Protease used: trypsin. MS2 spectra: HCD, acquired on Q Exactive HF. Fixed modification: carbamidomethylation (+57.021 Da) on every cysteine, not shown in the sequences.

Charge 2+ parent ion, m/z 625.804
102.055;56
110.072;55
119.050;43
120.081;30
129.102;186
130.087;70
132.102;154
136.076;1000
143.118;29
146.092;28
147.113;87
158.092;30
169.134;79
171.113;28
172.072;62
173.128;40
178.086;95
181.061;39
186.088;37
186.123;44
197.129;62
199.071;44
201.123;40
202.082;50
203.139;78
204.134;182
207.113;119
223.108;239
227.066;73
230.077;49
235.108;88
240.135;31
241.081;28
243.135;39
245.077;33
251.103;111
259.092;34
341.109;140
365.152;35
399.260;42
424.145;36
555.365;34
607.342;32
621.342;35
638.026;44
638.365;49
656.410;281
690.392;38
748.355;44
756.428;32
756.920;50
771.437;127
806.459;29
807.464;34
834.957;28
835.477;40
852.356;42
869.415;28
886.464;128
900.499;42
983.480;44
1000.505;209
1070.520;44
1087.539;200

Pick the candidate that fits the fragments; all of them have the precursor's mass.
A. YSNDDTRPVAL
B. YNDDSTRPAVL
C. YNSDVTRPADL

Candidate A, YSNDDTRPVAL.

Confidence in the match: near certain, 99%
Annotated peaks: y1 at 132.102, imm(Y) at 136.076, int VA-CO at 143.118, int PV-CO at 169.134, int VA at 171.113, int PV at 197.129, int SN at 202.082, y2 at 203.139, a2 at 223.108, int ND at 230.077, b2 at 251.103, y4 at 399.260, y5 at 555.365, y6 at 656.410, y7 at 771.437, b7 at 852.356, y8 at 886.464, y9-NH3 at 983.480, y9 at 1000.505, y10-NH3 at 1070.520, y10 at 1087.539